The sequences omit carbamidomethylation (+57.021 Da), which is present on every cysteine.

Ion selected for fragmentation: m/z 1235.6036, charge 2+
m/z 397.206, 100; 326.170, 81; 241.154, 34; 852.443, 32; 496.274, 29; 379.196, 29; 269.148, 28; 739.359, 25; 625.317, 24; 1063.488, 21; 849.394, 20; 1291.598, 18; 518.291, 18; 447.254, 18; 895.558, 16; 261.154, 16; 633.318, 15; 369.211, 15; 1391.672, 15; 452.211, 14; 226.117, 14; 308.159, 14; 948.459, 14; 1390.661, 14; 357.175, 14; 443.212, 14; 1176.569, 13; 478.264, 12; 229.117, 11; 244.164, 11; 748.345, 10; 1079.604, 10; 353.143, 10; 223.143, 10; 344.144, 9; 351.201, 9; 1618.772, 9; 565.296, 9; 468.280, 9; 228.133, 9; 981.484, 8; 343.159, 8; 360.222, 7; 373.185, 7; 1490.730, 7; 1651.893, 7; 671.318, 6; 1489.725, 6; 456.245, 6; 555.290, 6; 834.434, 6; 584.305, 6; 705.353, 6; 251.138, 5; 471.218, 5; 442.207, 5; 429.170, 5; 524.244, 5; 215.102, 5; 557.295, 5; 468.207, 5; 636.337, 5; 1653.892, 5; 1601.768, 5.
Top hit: [+26.0157]-ELGAVENIEVVDIDVTDDASVNK
Confidence in the match: 90%
Mods: an acetaldehyde adduct on the N-terminus
Calculated mass: 2469.2122 Da
Neutral mass: 2469.193 Da
Peaks accounted for:
* 261.154 = y2
* 360.222 = y3
* 447.254 = y4
* 518.291 = y5
* 633.318 = y6
* 748.345 = y7
* 849.394 = y8
* 948.459 = y9
* 1063.488 = y10
* 1176.569 = y11
* 1291.598 = y12
* 1390.661 = y13
* 1489.725 = y14
* 1618.772 = y15
* 269.148 = b2
* 326.170 = b3
* 397.206 = b4
* 496.274 = b5
* 625.317 = b6
* 739.359 = b7
* 852.443 = b8
* 981.484 = b9
* 251.138 = b2-H2O
* 308.159 = b3-H2O
* 379.196 = b4-H2O
* 478.264 = b5-H2O
* 834.434 = b8-H2O
* 241.154 = a2
* 369.211 = a4
* 468.280 = a5
* 215.102 = internal VD
* 228.133 = internal NI
* 229.117 = internal VE
* 343.159 = internal VEN
* 344.144 = internal DID
* 357.175 = internal ENI
* 443.212 = internal EVVD
* 456.245 = internal VENI
* 1391.672 = y13+i
* 1490.730 = y14+i

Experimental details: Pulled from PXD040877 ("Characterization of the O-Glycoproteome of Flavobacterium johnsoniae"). The sample analysed here came from Flavobacterium johnsoniae UW101. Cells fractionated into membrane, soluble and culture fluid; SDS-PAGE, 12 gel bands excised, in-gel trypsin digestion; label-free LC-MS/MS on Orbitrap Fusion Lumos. Peptides were generated by digestion with trypsin. The instrument used was Orbitrap Fusion Lumos.